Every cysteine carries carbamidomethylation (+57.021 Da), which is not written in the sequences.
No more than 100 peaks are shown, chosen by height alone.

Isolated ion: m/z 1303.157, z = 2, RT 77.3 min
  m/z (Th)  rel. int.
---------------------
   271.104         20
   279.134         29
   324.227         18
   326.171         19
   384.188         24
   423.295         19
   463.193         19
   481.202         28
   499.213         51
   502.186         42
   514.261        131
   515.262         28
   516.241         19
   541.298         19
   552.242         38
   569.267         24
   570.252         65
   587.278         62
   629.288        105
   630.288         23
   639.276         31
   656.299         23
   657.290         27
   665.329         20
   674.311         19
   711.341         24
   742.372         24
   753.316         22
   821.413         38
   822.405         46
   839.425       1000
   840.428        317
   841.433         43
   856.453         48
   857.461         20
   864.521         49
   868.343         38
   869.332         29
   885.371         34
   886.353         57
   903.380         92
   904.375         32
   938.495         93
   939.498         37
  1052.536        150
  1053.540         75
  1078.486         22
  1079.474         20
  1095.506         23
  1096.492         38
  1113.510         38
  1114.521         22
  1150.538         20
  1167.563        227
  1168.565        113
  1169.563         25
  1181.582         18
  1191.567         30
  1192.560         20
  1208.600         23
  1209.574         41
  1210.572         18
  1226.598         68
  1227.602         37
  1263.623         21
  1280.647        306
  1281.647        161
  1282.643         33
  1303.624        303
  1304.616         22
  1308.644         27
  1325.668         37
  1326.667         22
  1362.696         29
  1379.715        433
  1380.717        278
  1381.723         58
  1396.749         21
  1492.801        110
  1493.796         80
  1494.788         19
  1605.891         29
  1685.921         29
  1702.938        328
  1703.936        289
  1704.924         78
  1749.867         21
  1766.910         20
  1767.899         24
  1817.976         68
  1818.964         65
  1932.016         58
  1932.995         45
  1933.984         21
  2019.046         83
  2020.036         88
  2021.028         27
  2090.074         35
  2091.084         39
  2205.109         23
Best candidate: no confident match
Observed mass: 2604.299 Da

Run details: The sample analysed here came from Segatella baroniae B14. The sample: strain: B14; material: cells; medium: M2-B. Digestion protease: trypsin. Instrument: Q Exactive HF; fragmentation: HCD.